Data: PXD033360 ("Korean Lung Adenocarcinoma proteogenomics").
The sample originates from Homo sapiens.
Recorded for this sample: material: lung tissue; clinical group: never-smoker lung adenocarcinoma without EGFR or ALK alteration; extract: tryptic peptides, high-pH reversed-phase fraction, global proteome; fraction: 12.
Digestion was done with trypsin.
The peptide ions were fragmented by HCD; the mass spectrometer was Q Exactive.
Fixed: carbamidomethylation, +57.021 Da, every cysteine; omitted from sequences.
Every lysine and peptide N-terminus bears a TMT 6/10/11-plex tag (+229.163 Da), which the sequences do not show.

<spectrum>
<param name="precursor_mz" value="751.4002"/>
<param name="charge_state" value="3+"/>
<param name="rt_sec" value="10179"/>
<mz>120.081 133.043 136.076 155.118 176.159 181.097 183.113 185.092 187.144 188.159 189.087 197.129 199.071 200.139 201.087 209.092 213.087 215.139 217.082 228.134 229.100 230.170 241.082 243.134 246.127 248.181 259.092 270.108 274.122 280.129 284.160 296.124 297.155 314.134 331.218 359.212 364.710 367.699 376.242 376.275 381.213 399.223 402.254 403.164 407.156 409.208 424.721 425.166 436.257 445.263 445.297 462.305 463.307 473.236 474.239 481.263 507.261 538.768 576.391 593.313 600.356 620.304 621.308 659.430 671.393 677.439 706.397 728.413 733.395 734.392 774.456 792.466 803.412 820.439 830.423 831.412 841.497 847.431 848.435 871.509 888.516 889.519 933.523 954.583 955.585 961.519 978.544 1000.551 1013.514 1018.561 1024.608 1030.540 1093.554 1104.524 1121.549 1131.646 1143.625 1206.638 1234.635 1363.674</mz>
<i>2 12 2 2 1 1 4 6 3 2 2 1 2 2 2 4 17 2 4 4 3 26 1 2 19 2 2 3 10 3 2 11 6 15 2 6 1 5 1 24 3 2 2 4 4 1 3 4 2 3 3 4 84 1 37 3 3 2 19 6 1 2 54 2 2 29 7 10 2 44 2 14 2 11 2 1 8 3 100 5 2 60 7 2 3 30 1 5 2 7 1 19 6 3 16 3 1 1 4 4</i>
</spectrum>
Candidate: EDFLNICIEPDTISK (confidence 99%)
Modified residues: only the fixed ones
Molecular formula: C94[13C]8H164N20[15N]2O32S
Calculated mass: 2251.1812 Da
Error: -1.1 ppm
Bonds covered: 14 of 14
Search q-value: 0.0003
Protein match: Acylglycerol kinase, mitochondrial (AGK, Q53H12)
Species: Homo sapiens
Observed mass: 2251.179 Da
Order not shown by the fragments: none
Marked peaks: 120.081: imm F, 133.043: imm C(cam), 185.092: internal PD-CO, 187.144: internal TI-CO, 189.087: internal DT-CO, 197.129: internal TI-H2O, 199.071: internal DT-H2O, 200.139: internal LN-CO, 213.087: internal PD, 215.139: internal TI, 217.082: internal DT, 228.134: internal LN, 230.170: tag ion, 243.134: internal IE, 246.127: internal IC-CO, 274.122: internal IC, 296.124: internal PDT-H2O, 314.134: internal PDT, 331.218: a1, 359.212: b1, 376.275: y1, 403.164: internal CIE, 436.257: y6-H2O 2+, 445.263: y6 2+, 445.297: y2-H2O, 463.307: y2, 474.239: b2, 576.391: y3, 593.313: a3, 621.308: b3, 659.430: y4-H2O, 677.439: y4, 706.397: a4, 734.392: b4, 774.456: y5-H2O, 792.466: y5, 820.439: a5, 830.423: b5-H2O, 831.412: b5-NH3, 848.435: b5, 871.509: y6-H2O, 889.519: y6, 933.523: a6, 961.519: b6, 1000.551: y7-H2O, 1018.561: y7, 1093.554: a7, 1104.524: b7-NH3, 1121.549: b7, 1131.646: y8, 1206.638: a8, 1234.635: b8, 1363.674: b9